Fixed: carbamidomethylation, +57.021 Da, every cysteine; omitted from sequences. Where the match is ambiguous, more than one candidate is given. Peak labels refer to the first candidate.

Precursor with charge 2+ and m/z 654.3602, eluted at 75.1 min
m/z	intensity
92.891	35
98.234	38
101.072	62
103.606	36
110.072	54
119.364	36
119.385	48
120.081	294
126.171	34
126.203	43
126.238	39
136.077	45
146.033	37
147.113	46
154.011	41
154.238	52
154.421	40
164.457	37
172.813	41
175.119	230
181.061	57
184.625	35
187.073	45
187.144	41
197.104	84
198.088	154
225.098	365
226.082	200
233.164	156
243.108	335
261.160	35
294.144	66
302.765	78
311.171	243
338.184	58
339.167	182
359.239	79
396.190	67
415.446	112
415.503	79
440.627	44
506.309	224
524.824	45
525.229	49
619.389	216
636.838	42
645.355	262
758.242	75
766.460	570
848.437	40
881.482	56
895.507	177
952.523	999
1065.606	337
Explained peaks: y1 175.119, y3 359.239, y4 506.309, y5 619.389, y6 766.460, y7 895.507, y8 952.523, y9 1065.606, b2 243.108, b2-H2O 225.098, b2-NH3 226.082, b3-H2O 338.184, b3-NH3 339.167, b4-NH3 396.190, b5-NH3 525.229, a1 101.072, parent-H2O^2+ 645.355, internal GE 187.073, internal FL-CO 233.164, internal FL 261.160, Imm-F 120.081
Candidate: QNIGEFLFALR
ID confidence: firm, 99%
Molecular formula: C61H94N16O16
Mass error: +1.9 ppm
Explained intensity: 72%
Backbone bonds with an ion: 8 of 10
Protein match: Cullin-associated NEDD8-dissociated protein 1 (Cand1, Q9VKY2)
Protein positions: 1022-1032
Residues whose order the peaks leave open: Q1-N2, A9-L10

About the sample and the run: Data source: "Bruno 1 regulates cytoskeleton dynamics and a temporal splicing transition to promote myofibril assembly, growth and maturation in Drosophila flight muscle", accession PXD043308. Species of origin: Drosophila melanogaster. Sample details: material: flight muscle. Enzymatic digestion was performed using trypsin. Fragmentation was carried out by HCD, with Q Exactive HF as the instrument.